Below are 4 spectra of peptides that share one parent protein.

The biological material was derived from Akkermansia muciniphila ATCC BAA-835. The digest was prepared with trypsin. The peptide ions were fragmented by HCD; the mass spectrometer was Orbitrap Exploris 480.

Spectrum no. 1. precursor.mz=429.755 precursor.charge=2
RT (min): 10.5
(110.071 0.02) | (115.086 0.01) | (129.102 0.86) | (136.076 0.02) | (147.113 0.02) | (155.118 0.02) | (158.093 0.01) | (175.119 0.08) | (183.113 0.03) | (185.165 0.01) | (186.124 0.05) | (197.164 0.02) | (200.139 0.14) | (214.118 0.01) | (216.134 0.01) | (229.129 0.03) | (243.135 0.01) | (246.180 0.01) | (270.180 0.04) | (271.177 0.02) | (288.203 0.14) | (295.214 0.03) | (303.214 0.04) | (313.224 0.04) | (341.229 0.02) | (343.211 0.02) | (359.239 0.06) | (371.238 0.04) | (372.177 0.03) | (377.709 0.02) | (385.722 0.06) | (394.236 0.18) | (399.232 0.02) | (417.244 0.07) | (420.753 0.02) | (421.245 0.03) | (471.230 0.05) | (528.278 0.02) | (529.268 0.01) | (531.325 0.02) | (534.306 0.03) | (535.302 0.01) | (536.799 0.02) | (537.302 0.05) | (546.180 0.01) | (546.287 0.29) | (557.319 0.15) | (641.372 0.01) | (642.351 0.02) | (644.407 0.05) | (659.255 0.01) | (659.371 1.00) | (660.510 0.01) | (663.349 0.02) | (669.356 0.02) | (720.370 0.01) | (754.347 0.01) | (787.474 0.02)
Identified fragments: y1 (175.12), y2 (288.20), y3 (417.24), y4 (546.29), y5 (659.37), y6^2 (394.24), b2 (200.14), b3 (313.22), y1-17 (158.09), y2-17 (271.18), y3-18 (399.23), y4-18 (528.28), y5-17 (642.35), y6-17^2 (385.72), b2-17 (183.11), b3-18 (295.21), p-18^2 (420.75), p-17^2 (421.25), internal LE (243.14), internal LEE (372.18)
Shortlist:
* AKLEEIR [secure, 99%]

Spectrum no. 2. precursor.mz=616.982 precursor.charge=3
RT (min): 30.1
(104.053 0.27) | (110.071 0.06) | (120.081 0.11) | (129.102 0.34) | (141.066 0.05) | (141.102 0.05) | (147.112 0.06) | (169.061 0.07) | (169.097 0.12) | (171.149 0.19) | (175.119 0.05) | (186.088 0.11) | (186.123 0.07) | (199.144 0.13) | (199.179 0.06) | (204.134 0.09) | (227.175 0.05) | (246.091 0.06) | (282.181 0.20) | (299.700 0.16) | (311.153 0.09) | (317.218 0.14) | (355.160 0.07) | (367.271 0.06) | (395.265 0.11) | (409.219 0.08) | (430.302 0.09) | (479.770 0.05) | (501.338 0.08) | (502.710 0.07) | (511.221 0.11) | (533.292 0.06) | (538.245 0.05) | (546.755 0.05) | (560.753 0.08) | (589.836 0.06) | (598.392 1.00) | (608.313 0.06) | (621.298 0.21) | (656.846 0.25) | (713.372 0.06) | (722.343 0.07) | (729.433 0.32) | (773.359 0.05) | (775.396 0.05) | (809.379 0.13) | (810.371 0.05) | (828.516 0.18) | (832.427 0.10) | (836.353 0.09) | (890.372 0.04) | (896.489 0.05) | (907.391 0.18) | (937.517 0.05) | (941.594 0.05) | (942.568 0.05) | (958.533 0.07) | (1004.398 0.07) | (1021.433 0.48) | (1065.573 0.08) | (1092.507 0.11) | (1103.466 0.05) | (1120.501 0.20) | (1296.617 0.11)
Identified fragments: y1 (147.11), y2 (204.13), y3 (317.22), y4 (430.30), y5 (501.34), y6 (598.39), y6^2 (299.70), y7 (729.43), y15^2 (832.43), b2 (186.09), b8 (907.39), b9 (1021.43), b9^2 (511.22), b10 (1120.50), b10^2 (560.75), y1-18 (129.10), y2-18 (186.12), b2-17 (169.06), b9-17 (1004.40), b9-17^2 (502.71), b10-17 (1103.47), a10 (1092.51), internal PA-28 (141.10), internal PA (169.10), internal LL-28 (199.18), internal LL (227.18), internal PAL (282.18), internal PALL (395.27), imm(M) (104.05), imm(F) (120.08)
Shortlist:
* ANSFRDSENVMPALLGK [secure, 99%]
Looks chimeric with: VVLLKPSFGVSTPDAYR, 3+, precursor 617.01. Ions: y1 (175.12), b2 (199.14), y3 (409.22), y5 (621.30), y6 (722.34), y7 (809.38), y12 (1296.62)

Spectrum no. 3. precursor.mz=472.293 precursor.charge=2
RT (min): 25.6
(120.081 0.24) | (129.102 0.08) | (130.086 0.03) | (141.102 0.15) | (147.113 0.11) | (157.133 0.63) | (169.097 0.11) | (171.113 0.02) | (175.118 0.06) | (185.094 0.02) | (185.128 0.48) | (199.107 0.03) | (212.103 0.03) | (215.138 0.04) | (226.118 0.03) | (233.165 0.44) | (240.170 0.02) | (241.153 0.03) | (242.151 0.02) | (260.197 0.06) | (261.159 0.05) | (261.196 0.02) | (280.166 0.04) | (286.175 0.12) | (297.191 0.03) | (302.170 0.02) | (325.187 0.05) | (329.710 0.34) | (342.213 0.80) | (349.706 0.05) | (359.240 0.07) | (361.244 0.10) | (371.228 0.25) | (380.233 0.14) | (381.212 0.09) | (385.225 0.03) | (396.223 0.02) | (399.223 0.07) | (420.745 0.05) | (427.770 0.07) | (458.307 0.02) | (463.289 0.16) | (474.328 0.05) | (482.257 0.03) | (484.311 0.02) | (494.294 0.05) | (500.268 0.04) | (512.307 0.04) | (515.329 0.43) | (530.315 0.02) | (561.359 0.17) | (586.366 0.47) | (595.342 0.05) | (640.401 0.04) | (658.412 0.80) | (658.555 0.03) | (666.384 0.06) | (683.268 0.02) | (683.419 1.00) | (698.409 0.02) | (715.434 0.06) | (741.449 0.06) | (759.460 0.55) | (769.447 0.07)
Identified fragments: y1 (175.12), y3 (359.24), y4 (458.31), y5 (515.33), y6 (586.37), y7 (683.42), y7^2 (342.21), b2 (261.16), a2 (233.17), internal PA-28 (141.10), internal AI-28 (157.13), internal PA (169.10), internal VA (171.11), internal AI (185.13), internal PAG (226.12), internal PAGV (325.19), internal PAGVA (396.22), imm(F) (120.08)
Shortlist:
* FIPAGVAIR [probable, 90%]

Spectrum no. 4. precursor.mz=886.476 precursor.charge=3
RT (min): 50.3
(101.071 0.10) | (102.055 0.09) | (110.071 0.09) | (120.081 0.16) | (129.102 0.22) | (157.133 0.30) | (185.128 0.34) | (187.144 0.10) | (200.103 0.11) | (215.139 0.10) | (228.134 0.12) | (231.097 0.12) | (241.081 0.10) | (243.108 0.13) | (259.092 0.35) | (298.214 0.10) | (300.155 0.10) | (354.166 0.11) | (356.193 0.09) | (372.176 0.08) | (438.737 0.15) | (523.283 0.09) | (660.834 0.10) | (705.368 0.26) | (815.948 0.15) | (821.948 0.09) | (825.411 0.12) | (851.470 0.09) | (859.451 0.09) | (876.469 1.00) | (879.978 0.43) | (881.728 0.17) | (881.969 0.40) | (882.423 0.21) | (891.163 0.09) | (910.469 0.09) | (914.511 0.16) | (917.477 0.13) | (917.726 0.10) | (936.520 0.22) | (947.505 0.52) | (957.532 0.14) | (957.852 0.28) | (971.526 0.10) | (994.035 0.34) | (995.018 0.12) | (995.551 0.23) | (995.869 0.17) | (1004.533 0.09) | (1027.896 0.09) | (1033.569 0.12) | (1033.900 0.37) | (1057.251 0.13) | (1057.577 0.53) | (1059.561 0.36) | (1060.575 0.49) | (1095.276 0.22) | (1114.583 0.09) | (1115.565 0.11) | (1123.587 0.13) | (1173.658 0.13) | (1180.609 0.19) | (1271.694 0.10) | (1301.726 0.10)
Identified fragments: y8 (876.47), y8^2 (438.74), y9 (947.51), y10 (1060.58), y11 (1173.66), y12 (1301.73), y15^2 (815.95), y16^2 (851.47), y17^2 (879.98), y18^2 (936.52), y19^2 (994.04), y20^2 (1059.56), y21^2 (1123.59), y22^2 (1180.61), b2 (185.13), b3 (298.21), y6-17 (705.37), y8-17 (859.45), y21-18^2 (1114.58), b5-17 (523.28), b8-17 (882.42), a2 (157.13), internal LN (228.13), internal NQ (243.11), internal LNQ (356.19), imm(Q) (101.07), imm(E) (102.06), imm(F) (120.08)
Shortlist:
* ALLNQMDLGASLEQLLAPGKANSFR [secure, 99%]

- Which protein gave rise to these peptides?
  Sulfatase (Amuc_0121, B2ULS2).

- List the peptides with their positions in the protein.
  ALLNQMDLGASLEQLLAPGKANSFR (388-412), ANSFRDSENVMPALLGK (408-424), FIPAGVAIR (450-458), AKLEEIR (503-509).

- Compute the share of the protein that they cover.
  Sequence coverage: 53/526 residues, 10%.